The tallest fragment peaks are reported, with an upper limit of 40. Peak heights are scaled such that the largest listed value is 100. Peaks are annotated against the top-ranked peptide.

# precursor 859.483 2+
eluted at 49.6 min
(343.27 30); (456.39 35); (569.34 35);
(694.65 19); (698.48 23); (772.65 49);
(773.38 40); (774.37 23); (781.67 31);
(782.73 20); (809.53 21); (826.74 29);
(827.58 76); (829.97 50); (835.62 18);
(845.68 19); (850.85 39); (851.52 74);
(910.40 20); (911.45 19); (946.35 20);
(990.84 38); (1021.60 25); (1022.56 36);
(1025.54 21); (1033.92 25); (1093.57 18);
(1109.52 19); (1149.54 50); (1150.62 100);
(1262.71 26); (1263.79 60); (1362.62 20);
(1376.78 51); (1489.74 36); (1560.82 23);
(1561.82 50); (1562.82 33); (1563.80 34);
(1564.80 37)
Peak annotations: 569.34 is y7^2 | 694.65 is b4 | 773.38 is y4 | 774.37 is y4+i | 850.85 is parent-H2O^2 | 910.40 is y5
What it could be:
1) [TMT6plex]-GFFLNHYFSK[TMT6plex]: likely, 75%
2) another sequence or form: long shot, 25%

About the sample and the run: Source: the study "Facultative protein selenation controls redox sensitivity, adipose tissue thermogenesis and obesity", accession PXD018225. Sample: Mus musculus. Digest: trypsin. Instrument: LTQ Orbitrap Velos (fragmentation by CID). Fragment m/z values are accurate only to about 0.5.